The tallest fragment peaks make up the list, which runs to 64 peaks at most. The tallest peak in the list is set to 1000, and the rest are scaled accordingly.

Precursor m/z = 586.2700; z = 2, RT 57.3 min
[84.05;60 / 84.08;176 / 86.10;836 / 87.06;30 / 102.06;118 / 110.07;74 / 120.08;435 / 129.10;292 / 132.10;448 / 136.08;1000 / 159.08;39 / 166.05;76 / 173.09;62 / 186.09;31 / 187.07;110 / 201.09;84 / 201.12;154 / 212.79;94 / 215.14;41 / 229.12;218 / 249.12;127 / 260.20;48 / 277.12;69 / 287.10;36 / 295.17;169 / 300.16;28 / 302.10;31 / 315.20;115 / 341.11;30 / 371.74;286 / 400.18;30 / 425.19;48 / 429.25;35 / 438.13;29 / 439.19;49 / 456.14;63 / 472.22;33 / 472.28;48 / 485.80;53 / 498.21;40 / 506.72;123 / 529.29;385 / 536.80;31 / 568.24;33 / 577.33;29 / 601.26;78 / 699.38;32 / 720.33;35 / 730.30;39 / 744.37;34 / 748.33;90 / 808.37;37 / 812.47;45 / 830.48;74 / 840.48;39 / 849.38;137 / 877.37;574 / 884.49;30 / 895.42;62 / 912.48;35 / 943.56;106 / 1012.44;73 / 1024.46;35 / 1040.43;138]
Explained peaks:
84.05: E-H2O immonium
86.10: L/I immonium
102.06: E immonium
120.08: F immonium
132.10: y1
136.08: Y immonium
159.08: int. GE-CO
187.07: int. GE
249.12: a2
277.12: b2
295.17: y2
439.19: b7^2
472.22: int. EERG
720.33: a6
748.33: b6
849.38: a7
877.37: b7
895.42: y7
1012.44: a8
1024.46: y8
1040.43: b8
Matches:
#1 FEERGEEYL (firm, 99%)
Mods: none
Formula: C52H74N12O19
Calculated mass: 1170.5193 Da
Error: +5.2 ppm
Backbone bonds with an ion: 5 of 8
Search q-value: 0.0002
Observed mass: 1170.525 Da

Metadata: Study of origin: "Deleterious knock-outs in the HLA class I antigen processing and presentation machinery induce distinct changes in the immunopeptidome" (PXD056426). The material is from Homo sapiens. The sample: strain: HAP1; material: cultured cells; extract: HLA class I immunopeptides (W6/32 immunoprecipitation). Measurement was carried out with no protease digestion. Spectra were acquired by HCD fragmentation; the instrument was Q Exactive HF.